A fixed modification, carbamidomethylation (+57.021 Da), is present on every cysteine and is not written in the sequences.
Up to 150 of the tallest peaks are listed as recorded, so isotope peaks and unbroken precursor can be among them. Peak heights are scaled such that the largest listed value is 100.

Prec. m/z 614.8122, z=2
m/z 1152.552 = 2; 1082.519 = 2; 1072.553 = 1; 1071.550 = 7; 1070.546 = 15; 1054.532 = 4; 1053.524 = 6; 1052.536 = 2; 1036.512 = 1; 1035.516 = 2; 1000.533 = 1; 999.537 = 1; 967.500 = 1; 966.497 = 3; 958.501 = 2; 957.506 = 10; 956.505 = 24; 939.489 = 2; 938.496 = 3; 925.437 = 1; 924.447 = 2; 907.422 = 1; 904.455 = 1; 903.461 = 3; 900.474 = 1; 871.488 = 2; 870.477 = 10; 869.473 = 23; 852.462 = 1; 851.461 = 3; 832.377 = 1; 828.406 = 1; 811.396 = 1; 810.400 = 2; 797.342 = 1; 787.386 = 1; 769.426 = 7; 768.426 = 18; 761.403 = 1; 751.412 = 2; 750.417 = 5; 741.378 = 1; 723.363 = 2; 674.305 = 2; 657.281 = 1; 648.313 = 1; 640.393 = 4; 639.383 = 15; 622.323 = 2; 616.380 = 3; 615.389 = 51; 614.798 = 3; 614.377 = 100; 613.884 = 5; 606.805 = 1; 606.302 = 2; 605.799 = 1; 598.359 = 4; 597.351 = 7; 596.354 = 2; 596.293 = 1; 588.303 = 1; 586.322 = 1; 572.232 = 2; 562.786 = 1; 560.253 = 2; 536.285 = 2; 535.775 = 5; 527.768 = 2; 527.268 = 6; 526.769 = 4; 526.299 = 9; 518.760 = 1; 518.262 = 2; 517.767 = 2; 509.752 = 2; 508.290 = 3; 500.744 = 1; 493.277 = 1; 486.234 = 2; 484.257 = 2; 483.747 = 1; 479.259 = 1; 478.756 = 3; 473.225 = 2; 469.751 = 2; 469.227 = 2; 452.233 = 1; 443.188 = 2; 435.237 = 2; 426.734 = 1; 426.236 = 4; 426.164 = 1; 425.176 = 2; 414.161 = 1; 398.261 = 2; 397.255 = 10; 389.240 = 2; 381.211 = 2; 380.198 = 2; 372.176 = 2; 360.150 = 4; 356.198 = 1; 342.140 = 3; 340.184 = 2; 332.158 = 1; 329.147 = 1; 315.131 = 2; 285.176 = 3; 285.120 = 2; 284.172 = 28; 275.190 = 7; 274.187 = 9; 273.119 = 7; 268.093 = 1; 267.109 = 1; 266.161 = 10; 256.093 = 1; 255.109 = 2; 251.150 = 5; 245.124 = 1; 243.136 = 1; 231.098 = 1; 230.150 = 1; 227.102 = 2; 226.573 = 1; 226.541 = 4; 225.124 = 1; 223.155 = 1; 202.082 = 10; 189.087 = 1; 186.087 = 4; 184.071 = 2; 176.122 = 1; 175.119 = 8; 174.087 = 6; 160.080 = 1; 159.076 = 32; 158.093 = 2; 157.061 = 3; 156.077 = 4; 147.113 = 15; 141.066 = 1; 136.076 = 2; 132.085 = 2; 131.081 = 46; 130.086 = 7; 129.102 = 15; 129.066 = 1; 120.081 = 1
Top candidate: SANSTELEIHK
Assignment confidence: 99%
Mods: none
Elemental formula: C51H85N15O20
Calculated monoisotopic mass: 1227.6095 Da
Share of listed intensity explained: 58%
Bond coverage: 9 of 10
Residues whose order the peaks leave open: S1-A2
Ions assigned: 129.10 = y1-H2O; 130.09 = y1-NH3; 131.08 = a2; 132.09 = a2 isotope; 141.07 = b2-H2O; 147.11 = y1; 158.09 = internal AN-CO; 159.08 = b2; 160.08 = b2 isotope; 174.09 = internal NS-CO; 184.07 = internal NS-H2O; 186.09 = internal AN; 189.09 = internal ST; 202.08 = internal NS; 223.16 = internal IH-CO; 225.12 = internal EL-H2O; 231.10 = internal TE; 243.14 = internal EL; 245.12 = a3; 251.15 = internal IH; 255.11 = b3-H2O; 256.09 = b3-NH3; 266.16 = y2-H2O; 273.12 = b3; 284.17 = y2; 285.18 = y2 isotope; 332.16 = a4; 342.14 = b4-H2O; 360.15 = b4; 372.18 = internal ELE; 397.26 = y3; 398.26 = y3 isotope; 426.24 = y7-H2O++; 426.73 = y7-H2O++ isotope; 435.24 = y7++; 443.19 = b5-H2O; 469.75 = y8-H2O++; 473.23 = internal TELE; 478.76 = y8++; 479.26 = y8++ isotope; 493.28 = internal LEIH; 508.29 = y4-H2O; 526.30 = y4; 526.77 = y9-H2O++; 527.27 = y9-NH3++; 527.77 = y9-NH3++ isotope; 535.78 = y9++; 562.79 = y10-NH3++; 572.23 = b6-H2O; 606.30 = precursor-NH3++; 606.81 = precursor-NH3++ isotope; 639.38 = y5; 750.42 = y6-H2O; 768.43 = y6; 769.43 = y6 isotope; 851.46 = y7-H2O; 852.46 = y7-H2O isotope; 869.47 = y7; 870.48 = y7 isotope; 938.50 = y8-H2O; 956.51 = y8; 957.51 = y8 isotope; 958.50 = y8 2nd isotope; 1052.54 = y9-H2O; 1053.52 = y9-NH3; 1054.53 = y9-NH3 isotope; 1070.55 = y9; 1071.55 = y9 isotope; 1072.55 = y9 2nd isotope; 1082.52 = b10

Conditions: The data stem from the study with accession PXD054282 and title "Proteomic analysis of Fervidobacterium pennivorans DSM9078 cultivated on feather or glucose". The material is from Fervidobacterium pennivorans DSM 9078. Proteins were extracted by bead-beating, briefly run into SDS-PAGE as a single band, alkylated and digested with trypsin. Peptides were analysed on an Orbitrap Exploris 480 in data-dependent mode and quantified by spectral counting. The sample: strain: DSM 9078; genome: CP003260. Cleavage enzyme: trypsin. MS instrument: Orbitrap Exploris 480.